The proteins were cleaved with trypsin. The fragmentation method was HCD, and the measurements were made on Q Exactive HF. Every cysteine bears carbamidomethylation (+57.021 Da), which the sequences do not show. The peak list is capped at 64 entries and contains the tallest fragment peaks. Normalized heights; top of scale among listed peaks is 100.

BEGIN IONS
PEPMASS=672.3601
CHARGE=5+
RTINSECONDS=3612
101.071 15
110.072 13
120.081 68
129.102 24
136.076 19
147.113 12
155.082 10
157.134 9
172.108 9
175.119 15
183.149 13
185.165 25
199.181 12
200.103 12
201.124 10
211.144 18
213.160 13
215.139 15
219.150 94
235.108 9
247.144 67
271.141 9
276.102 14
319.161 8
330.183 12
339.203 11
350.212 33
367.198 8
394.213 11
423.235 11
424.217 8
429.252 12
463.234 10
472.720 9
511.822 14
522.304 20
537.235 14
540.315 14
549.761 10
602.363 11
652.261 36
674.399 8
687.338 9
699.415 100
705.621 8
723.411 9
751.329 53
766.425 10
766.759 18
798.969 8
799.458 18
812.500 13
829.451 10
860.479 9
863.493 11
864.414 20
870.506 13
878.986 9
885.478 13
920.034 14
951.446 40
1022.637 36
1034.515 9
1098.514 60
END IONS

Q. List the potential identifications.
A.
1) QAALGVM[+15.9949]QM[+15.9949]VEDTLIEHAHTKPLLPSQLVR	confident, 99%

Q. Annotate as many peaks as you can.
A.
101.071,a1
110.072,H immonium
172.108,a2
175.119,y1
200.103,b2
271.141,b3
350.212,y6++
367.198,b4-NH3
423.235,b5-H2O
424.217,b5-NH3
511.822,y9++
522.304,b6-H2O
540.315,b6
602.363,y5
699.415,y6
723.411,y19+++
766.425,y20+++
766.759,y20+++ isotope
798.969,y14++
812.500,y7
863.493,y15++
920.034,y16++
1022.637,y9

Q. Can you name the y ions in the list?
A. y1, y5, y6, y7, y9, y14, y15, y16, y19 and y20.